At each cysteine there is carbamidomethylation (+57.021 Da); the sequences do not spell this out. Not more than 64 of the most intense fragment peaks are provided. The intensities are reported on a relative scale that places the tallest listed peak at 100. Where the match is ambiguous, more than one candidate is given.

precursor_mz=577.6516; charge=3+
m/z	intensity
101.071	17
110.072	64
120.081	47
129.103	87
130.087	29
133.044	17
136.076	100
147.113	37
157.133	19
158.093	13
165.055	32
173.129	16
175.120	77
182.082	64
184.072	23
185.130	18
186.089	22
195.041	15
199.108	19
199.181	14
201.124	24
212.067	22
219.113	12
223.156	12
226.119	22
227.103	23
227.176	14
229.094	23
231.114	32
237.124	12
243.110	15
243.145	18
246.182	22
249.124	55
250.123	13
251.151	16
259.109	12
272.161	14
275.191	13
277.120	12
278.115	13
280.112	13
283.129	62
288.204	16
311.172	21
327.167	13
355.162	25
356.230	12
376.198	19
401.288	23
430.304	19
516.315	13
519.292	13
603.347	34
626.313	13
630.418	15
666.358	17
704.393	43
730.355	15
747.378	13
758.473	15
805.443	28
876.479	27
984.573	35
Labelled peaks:
136.076,Imm-Y
129.103,y1-H2O
147.113,y1
984.573,y9
130.087,y1-NH3
355.162,int(PEQ)
229.094,b2
212.067,b2-NH3
246.182,y2
430.304,y4
101.071,Imm-Q
730.355,b6-NH3
758.473,y7
630.418,y6
272.161,int(SLA)
626.313,int(PEQSLA)
519.292,int(YNKI)
747.378,b6
356.230,int(NKI)
Interpretation: NNYNKIPEQSLALVK (0.99)
Molecular formula: C77H127N21O24
Theoretical neutral mass: 1729.9363 Da
Share of listed intensity explained: 32%
Backbone bonds with an ion: 7 of 14
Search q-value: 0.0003
Protein's organism: Neurospora crassa
Observed mass: 1729.933 Da
Residues whose order the peaks leave open: Y3-I6, P7-E8, S10-L11, A12-L13

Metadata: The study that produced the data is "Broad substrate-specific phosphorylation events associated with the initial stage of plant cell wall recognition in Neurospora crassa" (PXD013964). Taxon: Neurospora crassa. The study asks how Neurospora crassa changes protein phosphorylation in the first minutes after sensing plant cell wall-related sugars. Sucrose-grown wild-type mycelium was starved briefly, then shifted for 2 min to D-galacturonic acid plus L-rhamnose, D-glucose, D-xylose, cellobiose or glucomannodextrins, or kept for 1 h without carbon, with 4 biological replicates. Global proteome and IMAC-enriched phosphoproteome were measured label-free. The enzyme used for digestion was trypsin. Spectra were acquired on Q Exactive.